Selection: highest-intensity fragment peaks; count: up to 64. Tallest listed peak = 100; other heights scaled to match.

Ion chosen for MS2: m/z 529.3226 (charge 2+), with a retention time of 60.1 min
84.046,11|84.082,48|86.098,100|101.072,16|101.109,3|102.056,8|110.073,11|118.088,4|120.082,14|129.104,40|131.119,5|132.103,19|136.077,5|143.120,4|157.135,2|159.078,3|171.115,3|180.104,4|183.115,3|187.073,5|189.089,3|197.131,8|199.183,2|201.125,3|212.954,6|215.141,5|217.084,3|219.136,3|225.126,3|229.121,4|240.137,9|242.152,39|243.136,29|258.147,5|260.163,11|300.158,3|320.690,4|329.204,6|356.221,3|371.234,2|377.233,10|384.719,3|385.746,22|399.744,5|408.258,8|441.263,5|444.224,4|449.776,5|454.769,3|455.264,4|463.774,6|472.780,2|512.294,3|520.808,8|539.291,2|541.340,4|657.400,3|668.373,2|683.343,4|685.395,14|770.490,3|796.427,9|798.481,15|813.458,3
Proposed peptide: KEKEGILQL
Match confidence: 0.99
Alternative assignments: n/a
Formula: C47H84N12O15 | Precursor mass error: +12.0 ppm | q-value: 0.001 | Precursor neutral mass: 1056.631 Da
Peak annotations: {"y1": 132.103, "y2": 260.163, "b2": 258.147, "b6": 685.395, "b7": 798.481, "b7++": 399.744, "b8++": 463.774, "y2-H2O": 242.152, "y2-NH3": 243.136, "y3-NH3": 356.221, "b2-H2O": 240.137, "b6-NH3": 668.373, "b8-H2O++": 454.769, "b8-NH3++": 455.264, "a1": 101.109, "a6": 657.400, "a7": 770.490, "precursor-NH3++": 520.808, "EGI internal": 300.158, "immonium E-H2O": 84.046, "immonium K-NH3": 84.082, "immonium L/I": 86.098, "immonium Q": 101.072, "immonium E": 102.056}

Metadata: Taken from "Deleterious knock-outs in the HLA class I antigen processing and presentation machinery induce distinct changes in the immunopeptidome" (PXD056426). This sample is of Homo sapiens origin. Which protease was used? None; the peptides were measured undigested. Precursors were fragmented using HCD; instrument: Q Exactive HF.